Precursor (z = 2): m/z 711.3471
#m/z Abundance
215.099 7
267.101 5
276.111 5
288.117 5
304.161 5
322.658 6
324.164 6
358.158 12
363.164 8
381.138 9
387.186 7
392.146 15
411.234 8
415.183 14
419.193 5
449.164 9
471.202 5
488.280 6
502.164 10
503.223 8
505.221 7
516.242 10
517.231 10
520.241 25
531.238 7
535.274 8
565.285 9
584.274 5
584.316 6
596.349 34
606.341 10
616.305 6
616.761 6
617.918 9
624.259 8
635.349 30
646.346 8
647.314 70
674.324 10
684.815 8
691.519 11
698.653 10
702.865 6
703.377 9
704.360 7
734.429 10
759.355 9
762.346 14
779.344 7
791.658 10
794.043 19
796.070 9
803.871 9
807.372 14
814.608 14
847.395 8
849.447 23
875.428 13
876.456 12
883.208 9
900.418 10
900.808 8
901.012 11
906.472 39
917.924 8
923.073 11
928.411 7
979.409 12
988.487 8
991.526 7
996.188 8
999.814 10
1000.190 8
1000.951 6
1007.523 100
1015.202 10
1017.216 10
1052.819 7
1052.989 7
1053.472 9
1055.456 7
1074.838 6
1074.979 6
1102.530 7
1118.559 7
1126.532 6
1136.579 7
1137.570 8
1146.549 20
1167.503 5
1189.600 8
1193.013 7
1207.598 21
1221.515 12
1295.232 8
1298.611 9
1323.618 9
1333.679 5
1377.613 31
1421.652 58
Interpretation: VDAETGDVFAIER
How sure: very strong, 99%
Competing matches: none found
Molecular formula: C61H96N16O23 | Calculated mass: 1420.6834 Da | Precursor mass error: -2.7 ppm | Cleavages seen: 9 of 12 | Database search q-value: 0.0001 | From protein: Cadherin-5 (CDH5, P33151) | Location: 95-107 | Organism: Homo sapiens
Fragment annotation:
- 1007.523: y9
- 906.472: y8
- 635.349: y5
- 849.447: y7
- 1207.598: y11
- 415.183: b4
- 734.429: y6
- 1189.600: y11-H2O
- 1118.559: y10-H2O
- 387.186: a4
- 1136.579: y10
- 215.099: b2
- 488.280: y4
- 304.161: y2
- 419.193: int. GDVF
- 288.117: int. ETG

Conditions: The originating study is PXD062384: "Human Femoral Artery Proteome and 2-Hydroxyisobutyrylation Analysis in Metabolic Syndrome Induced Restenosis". In terms of species, the sample is from Homo sapiens. Peptides were generated by digestion with trypsin. Source instrument: timsTOF Pro. Fragments with a clear isotope pattern were recalculated as singly charged ions.